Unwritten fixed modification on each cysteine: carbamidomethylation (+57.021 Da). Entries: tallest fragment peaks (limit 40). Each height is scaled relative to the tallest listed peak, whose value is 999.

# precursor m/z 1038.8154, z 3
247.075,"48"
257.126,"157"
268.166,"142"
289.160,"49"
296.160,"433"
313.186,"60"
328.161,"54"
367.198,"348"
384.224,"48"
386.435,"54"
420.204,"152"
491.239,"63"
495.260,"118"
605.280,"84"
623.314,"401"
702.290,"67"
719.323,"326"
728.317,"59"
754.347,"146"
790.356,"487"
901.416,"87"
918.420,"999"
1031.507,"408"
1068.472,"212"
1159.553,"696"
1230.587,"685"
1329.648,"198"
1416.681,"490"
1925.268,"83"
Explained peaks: y2 at 289.160; y3 at 420.204; y4 at 491.239; y5 at 605.280; y6 at 719.323; y7 at 790.356; y8 at 918.420; y9 at 1031.507; y10 at 1159.553; y11 at 1230.587; y12 at 1329.648; y13 at 1416.681; b3 at 296.160; b4 at 367.198; b5 at 495.260; b6 at 623.314; b7 at 754.347; b10 at 1068.472; y6-NH3 at 702.290; a3 at 268.166; MD internal at 247.075; QQ internal at 257.126; IAQ internal at 313.186; AQQ internal at 328.161; AIAQ internal at 384.224
Rank 1: (-17.03)-QAIAQQMDQAADMAELSVAQIQANNAMNR
Match confidence: almost certain, 99%
Mods: cyclisation to pyroglutamate on the N-terminus
Monoisotopic mass: 3113.4329 Da
Precursor mass error: -2.7 ppm
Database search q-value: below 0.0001
Species: Sordaria macrospora
Neutral mass: 3113.424 Da
Residues whose order the peaks leave open: Q1-I3, D8-A10, A11-L16, N28-R29

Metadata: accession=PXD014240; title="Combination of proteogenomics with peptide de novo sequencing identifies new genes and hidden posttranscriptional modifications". organism=Sordaria macrospora. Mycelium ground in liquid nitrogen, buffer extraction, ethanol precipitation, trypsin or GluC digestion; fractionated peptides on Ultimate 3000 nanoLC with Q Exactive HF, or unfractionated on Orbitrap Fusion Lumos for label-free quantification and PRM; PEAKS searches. Conditions of this sample: strain: R19027 (wild type); genotype: wild type; genome: PRJNA391581; material: mycelium; time: 7 days; medium: BMM liquid medium; method: trypsin digestion, pH 8. The digesting enzyme was trypsin.